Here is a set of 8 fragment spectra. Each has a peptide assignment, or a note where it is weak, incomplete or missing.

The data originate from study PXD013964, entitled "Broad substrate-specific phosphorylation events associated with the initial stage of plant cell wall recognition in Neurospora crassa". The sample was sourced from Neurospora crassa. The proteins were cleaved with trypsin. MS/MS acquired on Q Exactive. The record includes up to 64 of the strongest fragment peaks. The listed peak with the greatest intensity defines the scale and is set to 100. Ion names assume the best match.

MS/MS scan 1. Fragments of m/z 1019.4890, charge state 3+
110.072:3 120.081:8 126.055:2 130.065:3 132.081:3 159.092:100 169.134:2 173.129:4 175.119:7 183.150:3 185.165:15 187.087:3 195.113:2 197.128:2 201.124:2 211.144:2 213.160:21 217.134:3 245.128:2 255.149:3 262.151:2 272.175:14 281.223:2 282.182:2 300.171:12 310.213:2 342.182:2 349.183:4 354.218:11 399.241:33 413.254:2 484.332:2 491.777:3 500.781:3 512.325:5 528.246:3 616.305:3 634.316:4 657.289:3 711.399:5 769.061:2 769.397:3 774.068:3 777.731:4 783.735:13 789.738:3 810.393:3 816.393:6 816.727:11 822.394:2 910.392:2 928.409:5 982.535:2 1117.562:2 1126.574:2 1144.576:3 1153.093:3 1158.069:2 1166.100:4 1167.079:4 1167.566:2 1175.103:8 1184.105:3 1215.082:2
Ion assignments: 175.119 y1, 262.151 y2, 349.183 y3, 634.316 y6, 500.781 y9++, 213.160 b2, 399.241 b3, 512.325 b4, 245.128 y2-NH3, 616.305 y6-H2O, 982.535 y9-H2O, 491.777 y9-H2O++, 711.399 y14-H3PO4++, 185.165 a2, 484.332 a4, 169.134 int. PV-CO, 183.150 int. LP-CO, 195.113 int. PP, 197.128 int. PV, 211.144 int. LP, 272.175 int. LW-CO, 300.171 int. LW, 342.182 int. PPF, 413.254 int. LWL, 528.246 int. PPFGE, 657.289 int. PPFGEE, 120.081 immonium F, 159.092 immonium W
Candidates, best first:
1) VLWLPPFGEETTS[+79.9663]PVAAT[+79.9663]PIRPSTSSR | 70%
2) VLWLPPFGEET[+79.9663]TSPVAAT[+79.9663]PIRPSTSSR | 5%
3) VLWLPPFGEETT[+79.9663]SPVAAT[+79.9663]PIRPSTSSR | 5%
The site of the modification is ambiguous.
Precursor neutral mass: 3055.445 Da

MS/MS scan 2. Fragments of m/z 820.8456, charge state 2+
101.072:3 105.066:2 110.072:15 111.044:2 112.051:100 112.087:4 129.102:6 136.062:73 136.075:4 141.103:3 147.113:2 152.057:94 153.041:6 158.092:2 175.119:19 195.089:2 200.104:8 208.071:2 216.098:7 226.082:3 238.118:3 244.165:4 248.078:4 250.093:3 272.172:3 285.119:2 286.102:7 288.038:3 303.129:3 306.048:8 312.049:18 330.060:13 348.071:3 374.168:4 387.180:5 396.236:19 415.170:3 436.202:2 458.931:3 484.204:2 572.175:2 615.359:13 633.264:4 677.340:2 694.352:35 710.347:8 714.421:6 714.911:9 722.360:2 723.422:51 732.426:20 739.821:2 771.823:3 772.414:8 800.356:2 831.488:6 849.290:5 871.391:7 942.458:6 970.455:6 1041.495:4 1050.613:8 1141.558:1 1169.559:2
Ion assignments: 800.356 b7, 871.391 b8, 436.202 b8++, 970.455 b9, 1041.495 b10, 1169.559 b11, 303.129 y3-H3PO4, 374.168 y4-H3PO4, 1141.558 a11, 101.072 immonium Q, 112.087 immonium R-NH3
Candidates, best first:
1) NREEAEAAVAQAQS[+79.9663]S | 85%
Calculated monoisotopic mass: 1639.6839 Da
Precursor neutral mass: 1639.677 Da

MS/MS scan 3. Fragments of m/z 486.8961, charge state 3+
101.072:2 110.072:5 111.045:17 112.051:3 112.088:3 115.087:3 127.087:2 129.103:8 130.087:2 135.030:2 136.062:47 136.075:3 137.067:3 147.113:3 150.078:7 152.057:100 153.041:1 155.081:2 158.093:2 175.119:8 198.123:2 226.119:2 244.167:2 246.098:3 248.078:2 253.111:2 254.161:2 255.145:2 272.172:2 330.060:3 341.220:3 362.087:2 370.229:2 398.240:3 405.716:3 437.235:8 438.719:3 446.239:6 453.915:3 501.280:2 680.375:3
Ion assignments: 147.113 y1, 244.167 y2, 341.220 y3, 398.240 y4, 680.375 y7, 129.103 y1-H2O, 130.087 y1-NH3, 101.072 immonium Q
Candidates, best first:
1) SNS[+79.9663]KGPQGPQGPPK | 55%
2) S[+79.9663]NSKGPQGPQGPPK | 30%
The site of the modification is ambiguous.
Precursor neutral mass: 1457.666 Da

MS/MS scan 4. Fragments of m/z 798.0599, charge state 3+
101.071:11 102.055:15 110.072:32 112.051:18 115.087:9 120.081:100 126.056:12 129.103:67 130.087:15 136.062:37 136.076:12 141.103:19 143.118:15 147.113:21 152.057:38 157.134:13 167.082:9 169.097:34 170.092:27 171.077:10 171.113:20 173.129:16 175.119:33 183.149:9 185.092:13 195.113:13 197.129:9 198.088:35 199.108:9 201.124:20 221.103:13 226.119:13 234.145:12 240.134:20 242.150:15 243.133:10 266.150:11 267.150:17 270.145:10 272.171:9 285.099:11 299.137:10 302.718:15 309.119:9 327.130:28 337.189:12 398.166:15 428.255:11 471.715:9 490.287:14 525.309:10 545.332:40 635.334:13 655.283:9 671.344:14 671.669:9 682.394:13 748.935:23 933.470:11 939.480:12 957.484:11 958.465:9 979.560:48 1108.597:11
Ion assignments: 147.113 y1, 234.145 y2, 545.332 y5, 682.394 y6, 979.560 y9, 490.287 y9++, 1108.597 y10, 129.103 y1-H2O, 130.087 y1-NH3, 198.088 b3-H3PO4, 327.130 b4-H3PO4, 398.166 b5-H3PO4, 102.055 immonium E, 110.072 immonium H
Candidates, best first:
1) GS[+79.9663]AEASTSSISLLEPSIHPTISK | 45%
2) GSAEASTSSIS[+79.9663]LLEPSIHPTISK | 20%
3) GSAEASTSS[+79.9663]ISLLEPSIHPTISK | 5%
4) GSAEAS[+79.9663]TSSISLLEPSIHPTISK | 5%
The site of the modification is ambiguous.
Precursor neutral mass: 2391.158 Da

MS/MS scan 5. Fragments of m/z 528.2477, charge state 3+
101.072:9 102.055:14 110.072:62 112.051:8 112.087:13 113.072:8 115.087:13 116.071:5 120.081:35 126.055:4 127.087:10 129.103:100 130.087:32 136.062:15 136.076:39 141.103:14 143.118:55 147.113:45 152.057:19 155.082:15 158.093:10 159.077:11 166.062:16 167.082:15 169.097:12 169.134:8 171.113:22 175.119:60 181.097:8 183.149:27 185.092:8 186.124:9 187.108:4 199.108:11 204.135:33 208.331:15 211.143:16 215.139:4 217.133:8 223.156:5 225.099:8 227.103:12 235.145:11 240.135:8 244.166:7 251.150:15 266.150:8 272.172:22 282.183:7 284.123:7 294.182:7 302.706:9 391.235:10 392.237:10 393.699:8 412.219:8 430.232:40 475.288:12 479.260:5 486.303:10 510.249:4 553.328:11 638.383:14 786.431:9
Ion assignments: 147.113 y1, 204.135 y2, 430.232 y4, 129.103 y1-H2O, 130.087 y1-NH3, 186.124 y2-H2O, 187.108 y2-NH3, 412.219 y4-H2O, 284.123 int. PEG, 101.072 immonium Q, 102.055 immonium E, 110.072 immonium H, 136.076 immonium Y
Candidates, best first:
1) KY[+79.9663]TSQSHAAVPEGK | 45%
2) KYTSQS[+79.9663]HAAVPEGK | 10%
The site of the modification is ambiguous.
Precursor neutral mass: 1581.721 Da

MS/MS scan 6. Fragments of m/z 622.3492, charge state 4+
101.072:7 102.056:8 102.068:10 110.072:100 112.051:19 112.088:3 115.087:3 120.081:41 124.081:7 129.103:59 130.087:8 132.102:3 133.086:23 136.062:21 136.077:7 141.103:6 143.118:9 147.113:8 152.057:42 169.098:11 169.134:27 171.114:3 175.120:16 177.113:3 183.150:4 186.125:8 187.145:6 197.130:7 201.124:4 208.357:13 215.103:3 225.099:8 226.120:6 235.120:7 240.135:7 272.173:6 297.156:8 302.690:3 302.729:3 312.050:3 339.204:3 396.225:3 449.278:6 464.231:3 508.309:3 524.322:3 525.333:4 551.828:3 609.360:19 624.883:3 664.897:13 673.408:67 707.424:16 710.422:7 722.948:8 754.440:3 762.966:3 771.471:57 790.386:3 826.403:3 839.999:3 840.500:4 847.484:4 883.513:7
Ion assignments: 147.113 y1, 525.333 y9++, 624.883 y11++, 673.408 y12++, 449.278 y12+++, 722.948 y13++, 771.471 y14++, 839.999 y15++, 883.513 y16++, 186.125 b2, 129.103 y1-H2O, 130.087 y1-NH3, 664.897 y12-NH3++, 762.966 y14-NH3++, 169.098 b2-NH3, 524.322 b6-H3PO4, 710.422 b8-H3PO4, 790.386 b8-H2O, 847.484 b9-H3PO4, 464.231 b9-H2O++, 143.118 int. VA-CO, 169.134 int. PV-CO, 171.114 int. VA, 197.130 int. PV, 225.099 int. SH, 226.120 int. QP, 235.120 int. HP, 297.156 int. PAQ, 396.225 int. VPAQ, 101.072 immonium Q, 110.072 immonium H, 112.088 immonium R-NH3, 840.500 y15++ 13C
Candidates, best first:
1) KGS[+79.9663]VAVVSHPVPAQPVRLPSRPK | 90%
Calculated monoisotopic mass: 2485.3683 Da
Precursor neutral mass: 2485.368 Da

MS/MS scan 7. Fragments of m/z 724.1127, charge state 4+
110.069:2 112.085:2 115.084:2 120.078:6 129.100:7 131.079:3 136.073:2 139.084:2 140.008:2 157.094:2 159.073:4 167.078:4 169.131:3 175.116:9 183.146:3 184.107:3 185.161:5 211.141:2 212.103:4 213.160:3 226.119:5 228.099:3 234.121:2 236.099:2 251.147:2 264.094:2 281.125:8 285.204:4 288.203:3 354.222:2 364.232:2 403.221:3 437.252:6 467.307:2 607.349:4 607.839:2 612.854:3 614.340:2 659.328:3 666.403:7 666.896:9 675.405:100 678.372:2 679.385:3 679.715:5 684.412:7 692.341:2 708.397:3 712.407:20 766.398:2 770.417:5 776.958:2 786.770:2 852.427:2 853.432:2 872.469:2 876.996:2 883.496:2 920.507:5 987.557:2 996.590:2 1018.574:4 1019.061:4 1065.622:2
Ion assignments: 437.252 y3, 607.349 y10++, 712.407 y12++, 876.996 y15++, 920.507 y16++, 1018.574 y18++, 679.385 y18+++, 708.397 y19+++, 228.099 b3-H3PO4, 131.079 a2, 679.715 y18+++ 13C
Candidates, best first:
1) SAS[+79.9663]PNFSSPVSSNKPLPLPRPTDVYR | 50%
2) SASPNFSS[+79.9663]PVSSNKPLPLPRPTDVYR | 25%
3) SASPNFS[+79.9663]SPVSSNKPLPLPRPTDVYR | 10%
The site of the modification is ambiguous.
Precursor neutral mass: 2892.422 Da

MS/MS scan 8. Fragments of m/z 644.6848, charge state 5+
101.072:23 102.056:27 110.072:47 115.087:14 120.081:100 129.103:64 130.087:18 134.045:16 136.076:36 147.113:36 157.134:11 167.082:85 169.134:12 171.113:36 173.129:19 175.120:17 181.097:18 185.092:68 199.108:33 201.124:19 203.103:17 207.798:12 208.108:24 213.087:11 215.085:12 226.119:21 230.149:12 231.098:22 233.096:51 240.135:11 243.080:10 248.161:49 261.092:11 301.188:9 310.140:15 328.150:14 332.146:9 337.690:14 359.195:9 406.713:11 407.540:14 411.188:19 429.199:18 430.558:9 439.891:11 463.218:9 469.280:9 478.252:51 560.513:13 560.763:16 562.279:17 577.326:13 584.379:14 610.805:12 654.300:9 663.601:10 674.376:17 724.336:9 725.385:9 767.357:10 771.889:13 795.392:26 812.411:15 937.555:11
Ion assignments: 147.113 y1, 248.161 y2, 478.252 y4, 577.326 y5, 674.376 y6, 337.690 y6++, 261.092 b2, 129.103 y1-H2O, 130.087 y1-NH3, 230.149 y2-H2O, 359.195 y3-H2O, 243.080 b2-H2O, 102.056 a1, 233.096 a2, 310.140 int. PTE-H2O, 328.150 int. PTE, 332.146 int. TET, 429.199 int. PTET, 101.072 immonium Q, 110.072 immonium H
Candidates, best first:
1) EMPTETVQEVTHEHEKEDAASS[+79.9663]PVTETK | 15%
2) EMPTETVQEVTHEHEKEDAAS[+79.9663]SPVTETK | 15%
3) EMPTET[+79.9663]VQEVTHEHEKEDAASSPVTETK | 15%
4) EMPT[+79.9663]ETVQEVTHEHEKEDAASSPVTETK | 10%
The site of the modification is ambiguous.
Precursor neutral mass: 3218.388 Da